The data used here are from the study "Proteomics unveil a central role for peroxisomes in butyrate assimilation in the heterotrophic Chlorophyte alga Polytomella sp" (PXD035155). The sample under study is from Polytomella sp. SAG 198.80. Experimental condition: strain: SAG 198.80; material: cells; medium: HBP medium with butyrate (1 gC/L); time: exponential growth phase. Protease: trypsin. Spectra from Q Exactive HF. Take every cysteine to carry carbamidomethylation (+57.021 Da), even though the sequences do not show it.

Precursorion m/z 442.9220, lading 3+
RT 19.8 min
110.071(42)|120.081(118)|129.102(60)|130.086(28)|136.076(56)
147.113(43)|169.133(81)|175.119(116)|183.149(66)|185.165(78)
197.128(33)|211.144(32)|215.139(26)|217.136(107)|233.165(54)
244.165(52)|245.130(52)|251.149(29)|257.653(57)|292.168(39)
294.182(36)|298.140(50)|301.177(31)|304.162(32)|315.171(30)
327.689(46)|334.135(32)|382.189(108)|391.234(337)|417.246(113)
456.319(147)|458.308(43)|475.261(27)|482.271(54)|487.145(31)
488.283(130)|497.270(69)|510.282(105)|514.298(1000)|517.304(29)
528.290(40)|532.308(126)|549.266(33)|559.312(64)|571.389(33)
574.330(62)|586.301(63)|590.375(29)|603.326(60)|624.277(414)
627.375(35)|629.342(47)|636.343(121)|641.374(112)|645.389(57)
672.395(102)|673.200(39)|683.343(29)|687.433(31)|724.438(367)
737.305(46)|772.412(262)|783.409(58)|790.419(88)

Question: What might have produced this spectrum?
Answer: {"QKQFAPIPIER": "very strong, 99%"}

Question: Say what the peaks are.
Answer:
175.119,y1
304.162,y2
417.246,y3
514.298,y4
257.653,y4++
724.438,y6
603.326,b5
497.270,y4-NH3
120.081,b2-H2O++
586.301,b5-NH3

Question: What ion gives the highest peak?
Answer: The identity of the m/z 514.298 peak is y4: the last 4 residues (PIER), charge 1+.

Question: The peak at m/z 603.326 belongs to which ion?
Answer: The peak at m/z 603.326 is the ion b5, which here means the first 5 residues (QKQFA), charge 1+.

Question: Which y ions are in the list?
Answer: y1, y2, y3, y4 and y6.